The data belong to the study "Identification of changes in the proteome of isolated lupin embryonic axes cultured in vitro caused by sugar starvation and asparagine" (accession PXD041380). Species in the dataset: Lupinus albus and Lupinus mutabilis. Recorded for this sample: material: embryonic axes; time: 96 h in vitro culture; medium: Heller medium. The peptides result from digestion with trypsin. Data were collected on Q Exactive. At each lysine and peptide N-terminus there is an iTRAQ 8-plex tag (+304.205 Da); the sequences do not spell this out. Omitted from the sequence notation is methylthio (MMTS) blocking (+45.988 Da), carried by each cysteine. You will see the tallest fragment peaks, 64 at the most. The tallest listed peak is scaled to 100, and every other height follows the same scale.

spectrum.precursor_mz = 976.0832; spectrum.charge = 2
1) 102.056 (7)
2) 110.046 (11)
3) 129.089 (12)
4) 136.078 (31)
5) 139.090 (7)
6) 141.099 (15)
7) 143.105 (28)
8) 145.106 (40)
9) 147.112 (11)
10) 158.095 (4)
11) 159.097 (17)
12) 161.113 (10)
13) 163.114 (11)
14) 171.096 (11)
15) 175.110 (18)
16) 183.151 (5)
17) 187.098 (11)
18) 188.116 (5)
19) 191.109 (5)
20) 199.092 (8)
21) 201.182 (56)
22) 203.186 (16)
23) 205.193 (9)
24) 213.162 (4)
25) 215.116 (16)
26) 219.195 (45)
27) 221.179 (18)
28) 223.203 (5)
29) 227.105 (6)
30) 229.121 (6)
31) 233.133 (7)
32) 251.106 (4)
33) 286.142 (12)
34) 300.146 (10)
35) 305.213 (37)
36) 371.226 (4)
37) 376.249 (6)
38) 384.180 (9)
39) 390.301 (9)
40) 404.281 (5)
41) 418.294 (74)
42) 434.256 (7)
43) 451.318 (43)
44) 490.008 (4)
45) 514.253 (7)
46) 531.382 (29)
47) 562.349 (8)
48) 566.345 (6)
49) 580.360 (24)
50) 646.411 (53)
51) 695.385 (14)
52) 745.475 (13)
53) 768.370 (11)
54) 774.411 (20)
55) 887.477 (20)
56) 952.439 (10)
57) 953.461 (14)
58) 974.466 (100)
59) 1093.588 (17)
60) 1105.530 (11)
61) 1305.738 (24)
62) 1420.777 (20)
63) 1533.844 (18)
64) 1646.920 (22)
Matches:
- IIN[+0.9840]VIGEVIDEK, 99%
Chemical formula: C74[13C]14H151N19[15N]2O27; Calculated monoisotopic mass: 1950.1499 Da; Mass error: +1.0 ppm; Backbone bonds with an ion: 8 of 11; Order not fixed by the main ion series: G6-I9
Ion assignments: 451.318 is y1 | 580.360 is y2 | 695.385 is y3 | 1093.588 is y7 | 1305.738 is y9 | 1420.777 is y10 | 1533.844 is y11 | 418.294 is b1 | 531.382 is b2 | 646.411 is b3 | 745.475 is b4 | 562.349 is y2-H2O | 390.301 is a1 | 305.213 is tag ion